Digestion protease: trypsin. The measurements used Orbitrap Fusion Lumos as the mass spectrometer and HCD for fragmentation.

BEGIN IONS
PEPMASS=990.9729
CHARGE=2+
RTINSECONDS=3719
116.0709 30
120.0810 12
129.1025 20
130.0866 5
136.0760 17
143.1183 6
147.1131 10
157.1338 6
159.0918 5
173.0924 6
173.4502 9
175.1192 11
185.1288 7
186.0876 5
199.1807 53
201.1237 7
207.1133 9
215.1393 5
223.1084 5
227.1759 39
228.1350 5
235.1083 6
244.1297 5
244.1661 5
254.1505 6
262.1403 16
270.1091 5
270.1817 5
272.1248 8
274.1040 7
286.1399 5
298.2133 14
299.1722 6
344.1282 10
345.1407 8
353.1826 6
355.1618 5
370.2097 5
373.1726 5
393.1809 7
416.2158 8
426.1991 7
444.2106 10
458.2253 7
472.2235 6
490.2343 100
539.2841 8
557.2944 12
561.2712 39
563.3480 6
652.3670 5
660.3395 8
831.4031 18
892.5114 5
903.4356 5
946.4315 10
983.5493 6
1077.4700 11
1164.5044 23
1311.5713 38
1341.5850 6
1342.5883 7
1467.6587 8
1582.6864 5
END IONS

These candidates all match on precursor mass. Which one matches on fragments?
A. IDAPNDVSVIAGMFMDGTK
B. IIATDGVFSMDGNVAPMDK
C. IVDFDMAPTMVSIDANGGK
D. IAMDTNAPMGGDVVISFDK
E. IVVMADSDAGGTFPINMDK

Select B (IIATDGVFSMDGNVAPMDK). How many b and y ions match? 1 for A, 15 for B, 2 for C, 3 for D and 5 for E.

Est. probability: 99%
Matched peaks: 147.1131 [y1+]; 262.1403 [y2+]; 393.1809 [y3+]; 490.2343 [y4+]; 561.2712 [y5+]; 660.3395 [y6+]; 831.4031 [y8+]; 946.4315 [y9+]; 1077.4700 [y10+]; 1164.5044 [y11+]; 1311.5713 [y12+]; 1467.6587 [y14+]; 1582.6864 [y15+]; 227.1759 [b2+]; 298.2133 [b3+]; 129.1025 [y1-H2O+]; 130.0866 [y1-NH3+]; 244.1297 [y2-H2O+]; 472.2235 [y4-H2O+]; 652.3670 [b7-H2O+]; 199.1807 [a2+]; 157.1338 [internal IA-CO]; 173.0924 [internal AT]; 185.1288 [internal IA]; 207.1133 [internal FS-CO]; 235.1083 [internal FS]; 272.1248 [internal DGV]; 274.1040 [internal TDG]; 344.1282 [internal PMD]; 345.1407 [internal ATDG]; 373.1726 [internal TDGV]; 120.0810 [imm F]